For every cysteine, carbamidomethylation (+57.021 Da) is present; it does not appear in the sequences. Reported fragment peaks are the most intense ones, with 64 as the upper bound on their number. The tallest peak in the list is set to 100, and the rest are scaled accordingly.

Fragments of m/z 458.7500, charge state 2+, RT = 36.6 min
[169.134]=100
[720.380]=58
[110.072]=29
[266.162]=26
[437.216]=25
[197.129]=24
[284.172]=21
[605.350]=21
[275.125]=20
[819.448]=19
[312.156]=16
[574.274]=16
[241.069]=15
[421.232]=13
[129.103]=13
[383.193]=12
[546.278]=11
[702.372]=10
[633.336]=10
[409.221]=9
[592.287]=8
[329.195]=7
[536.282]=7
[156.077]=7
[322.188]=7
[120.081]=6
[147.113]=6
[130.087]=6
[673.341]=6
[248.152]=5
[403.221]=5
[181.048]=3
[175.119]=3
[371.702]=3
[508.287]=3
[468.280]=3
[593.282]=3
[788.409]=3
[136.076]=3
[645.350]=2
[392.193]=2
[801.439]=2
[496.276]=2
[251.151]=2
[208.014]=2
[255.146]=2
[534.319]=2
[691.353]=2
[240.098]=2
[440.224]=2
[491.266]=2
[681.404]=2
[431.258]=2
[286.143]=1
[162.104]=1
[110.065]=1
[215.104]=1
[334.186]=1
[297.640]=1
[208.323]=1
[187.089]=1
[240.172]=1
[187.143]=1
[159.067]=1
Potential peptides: {"PVDALHHK": "90%"}
PTMs: none | Elemental formula: C41H65N13O11 | Theoretical neutral mass: 915.4926 Da | Precursor error: -7.9 ppm | Intensity explained: 76% | Cleavages seen: 7 of 7 | Protein: DNA polymerase subunit gamma-2 (POLG2, Q9UHN1) | Residues: 127-134 | Species: Homo sapiens | Precursor neutral mass: 915.485 Da
Peak labels:
* 110.072 = immonium H
* 129.103 = y1-H2O
* 130.087 = y1-NH3
* 147.113 = y1
* 169.134 = a2
* 197.129 = b2
* 215.104 = int VD
* 251.151 = int LH
* 266.162 = y2-H2O
* 275.125 = int HH
* 284.172 = y2
* 312.156 = b3
* 322.188 = int ALH
* 383.193 = b4
* 403.221 = y3-H2O
* 421.232 = y3
* 437.216 = int DALH
* 468.280 = a5
* 496.276 = b5
* 534.319 = y4
* 605.350 = y5
* 633.336 = b6
* 702.372 = y6-H2O
* 720.380 = y6
* 801.439 = y7-H2O
* 819.448 = y7

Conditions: Sample source (organism): Homo sapiens. Precursor fragmentation: HCD.